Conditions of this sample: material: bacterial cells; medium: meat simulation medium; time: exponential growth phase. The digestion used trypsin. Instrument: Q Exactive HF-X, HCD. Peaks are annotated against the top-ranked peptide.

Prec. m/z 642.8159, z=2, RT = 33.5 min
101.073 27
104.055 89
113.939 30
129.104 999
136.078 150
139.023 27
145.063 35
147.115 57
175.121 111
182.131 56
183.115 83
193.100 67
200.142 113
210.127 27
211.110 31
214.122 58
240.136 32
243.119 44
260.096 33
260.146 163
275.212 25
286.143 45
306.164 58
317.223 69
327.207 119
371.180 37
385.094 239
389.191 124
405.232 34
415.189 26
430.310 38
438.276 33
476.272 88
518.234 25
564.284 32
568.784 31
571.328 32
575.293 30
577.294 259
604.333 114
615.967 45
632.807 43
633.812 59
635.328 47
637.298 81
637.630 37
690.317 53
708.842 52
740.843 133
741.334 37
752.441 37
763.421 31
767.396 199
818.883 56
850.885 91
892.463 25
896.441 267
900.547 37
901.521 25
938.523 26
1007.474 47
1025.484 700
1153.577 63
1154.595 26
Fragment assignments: 175.121 is y1 +R, 306.164 is y2 +M, 405.232 is y3 +V, 476.272 is y4 +A, 604.333 is y5 +Q, 767.396 is y6 +Y, 896.441 is y7 +E, 1025.484 is y8 +E, 1153.577 is y9 +K, 577.294 is y9^2, 260.146 is b2 +MK, 389.191 is b3 +E, 518.234 is b4 +E, 1007.474 is y8-H2O, 568.784 is y9-NH3^2, 243.119 is b2-NH3, 371.180 is b3-H2O, 633.812 is prec-H2O^2, 101.073 is immonium Q, 104.055 is immonium M, 136.078 is immonium Y
Suggested sequence: MKEEYQAVMR [secure, 99%]
Formula: C54H89N15O17S2
Monoisotopic mass: 1283.6002 Da
Explained intensity: 46%
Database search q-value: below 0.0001
Neutral mass: 1283.617 Da
Stretches of unproven order: none